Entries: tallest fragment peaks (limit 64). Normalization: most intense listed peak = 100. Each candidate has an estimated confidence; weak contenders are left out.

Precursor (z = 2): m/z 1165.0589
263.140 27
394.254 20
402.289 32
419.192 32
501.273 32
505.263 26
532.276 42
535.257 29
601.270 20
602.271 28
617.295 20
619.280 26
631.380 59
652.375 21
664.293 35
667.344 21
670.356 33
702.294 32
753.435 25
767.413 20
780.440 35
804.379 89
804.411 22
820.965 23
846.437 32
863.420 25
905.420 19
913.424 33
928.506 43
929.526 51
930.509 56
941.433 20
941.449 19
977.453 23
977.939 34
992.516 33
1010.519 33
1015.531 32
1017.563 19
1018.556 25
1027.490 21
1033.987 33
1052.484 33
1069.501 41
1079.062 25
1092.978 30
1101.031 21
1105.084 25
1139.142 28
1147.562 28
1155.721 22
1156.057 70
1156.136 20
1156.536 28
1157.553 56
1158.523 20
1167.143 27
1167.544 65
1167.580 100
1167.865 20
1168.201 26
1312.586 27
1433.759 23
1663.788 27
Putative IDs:
1. YVLQYLTESYGAHSGQIEDR (98%)
Mods: none
Calculated monoisotopic mass: 2328.1022 Da
Precursor mass error: +0.4 ppm
Bonds covered: 11 of 19
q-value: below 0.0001
Neutral mass: 2328.103 Da
Order not shown by the fragments: Y1-V2, T7-E8, S9-Y10, G11-A12, S14-Q16, E18-R20
Interpreted peaks:
b(2) 263.140
y(3) 419.192
y(4) 532.276
y(10)++ 535.257
b(5) 667.344
b(6) 780.440
y(7) 804.379
y(16)++ 913.424
y(8) 941.449
y(17)++ 977.453
b(8)-H2O 992.516
b(8) 1010.519
y(18)++ 1033.987
y(10)-NH3 1052.484
y(10) 1069.501
parent-H2O++ 1156.057
parent-NH3++ 1156.536

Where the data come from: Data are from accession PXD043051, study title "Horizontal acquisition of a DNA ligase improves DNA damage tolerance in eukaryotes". The sample material stems from Adineta vaga. Experimental condition: material: whole animal soluble protein extract. The proteins underwent trypsin digestion. Recorded on timsTOF Pro.